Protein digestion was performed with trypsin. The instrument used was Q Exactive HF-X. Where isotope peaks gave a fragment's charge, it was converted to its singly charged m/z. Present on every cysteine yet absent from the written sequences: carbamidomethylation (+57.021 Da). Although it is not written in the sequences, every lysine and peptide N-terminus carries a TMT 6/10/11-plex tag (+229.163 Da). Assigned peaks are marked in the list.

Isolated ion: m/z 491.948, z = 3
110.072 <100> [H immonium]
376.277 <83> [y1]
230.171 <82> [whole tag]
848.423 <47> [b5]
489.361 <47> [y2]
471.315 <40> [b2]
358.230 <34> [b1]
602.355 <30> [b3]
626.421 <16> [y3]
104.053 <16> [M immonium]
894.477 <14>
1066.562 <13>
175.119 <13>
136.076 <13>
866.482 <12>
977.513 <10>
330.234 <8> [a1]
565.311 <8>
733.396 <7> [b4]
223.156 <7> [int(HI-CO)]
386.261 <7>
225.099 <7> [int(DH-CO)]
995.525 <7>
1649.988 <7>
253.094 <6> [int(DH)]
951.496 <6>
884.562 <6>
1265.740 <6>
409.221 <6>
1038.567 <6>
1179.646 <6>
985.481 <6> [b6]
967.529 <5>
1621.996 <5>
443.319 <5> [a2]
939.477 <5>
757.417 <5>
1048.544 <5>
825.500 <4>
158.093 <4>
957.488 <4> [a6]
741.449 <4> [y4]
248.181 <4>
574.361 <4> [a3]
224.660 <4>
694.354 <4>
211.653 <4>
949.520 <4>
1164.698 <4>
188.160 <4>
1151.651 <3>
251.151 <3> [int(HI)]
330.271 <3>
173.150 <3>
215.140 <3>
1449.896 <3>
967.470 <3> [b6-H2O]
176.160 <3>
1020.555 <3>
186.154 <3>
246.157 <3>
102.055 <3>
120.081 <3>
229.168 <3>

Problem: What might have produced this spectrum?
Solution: {"QLMMDHIK": "99%"}

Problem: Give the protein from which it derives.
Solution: Zinc finger protein 532 (ZNF532, Q9HCE3), residues 949 to 956.

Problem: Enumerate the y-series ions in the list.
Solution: y1, y2, y3 and y4.

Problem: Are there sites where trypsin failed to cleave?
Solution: Missed cleavages: none.

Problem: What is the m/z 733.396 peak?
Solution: The ion b4 accounts for m/z 733.396: the first 4 residues (QLMM), charge 1+.